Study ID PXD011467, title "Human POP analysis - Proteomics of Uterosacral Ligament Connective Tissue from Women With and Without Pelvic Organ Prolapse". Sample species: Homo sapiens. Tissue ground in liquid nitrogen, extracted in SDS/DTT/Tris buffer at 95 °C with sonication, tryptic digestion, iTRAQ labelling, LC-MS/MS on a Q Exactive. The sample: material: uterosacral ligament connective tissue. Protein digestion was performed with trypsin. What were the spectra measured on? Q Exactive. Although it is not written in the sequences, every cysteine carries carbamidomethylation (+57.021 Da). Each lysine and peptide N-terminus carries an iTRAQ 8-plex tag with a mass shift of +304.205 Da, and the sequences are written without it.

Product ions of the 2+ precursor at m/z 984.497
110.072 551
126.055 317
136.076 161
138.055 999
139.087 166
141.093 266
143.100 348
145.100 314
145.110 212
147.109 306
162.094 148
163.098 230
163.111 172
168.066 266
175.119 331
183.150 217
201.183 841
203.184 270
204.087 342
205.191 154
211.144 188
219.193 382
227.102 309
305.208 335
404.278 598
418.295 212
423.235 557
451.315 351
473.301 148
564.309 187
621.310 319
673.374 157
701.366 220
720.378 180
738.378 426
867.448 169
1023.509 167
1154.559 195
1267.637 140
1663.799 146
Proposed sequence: VCHLMGIN[Deamidated]VTDFTR
Reliability: secure
Molecular formula: C78[13C]7H138N23[15N]O25S2
Calculated mass: 1966.9912 Da
Explained intensity: 29%
Protein match: Myosin-11 (MYH11, P35749)
Position in protein: 381-394
Measured neutral mass: 1966.979 Da
What each peak is: y1 = 175.12, y3 = 423.24, y6 = 738.38, y9 = 1023.51, y10 = 1154.56, y11 = 1267.64, b1 = 404.28, b2 = 564.31, b3 = 701.37, a3 = 673.37, imm. H = 110.07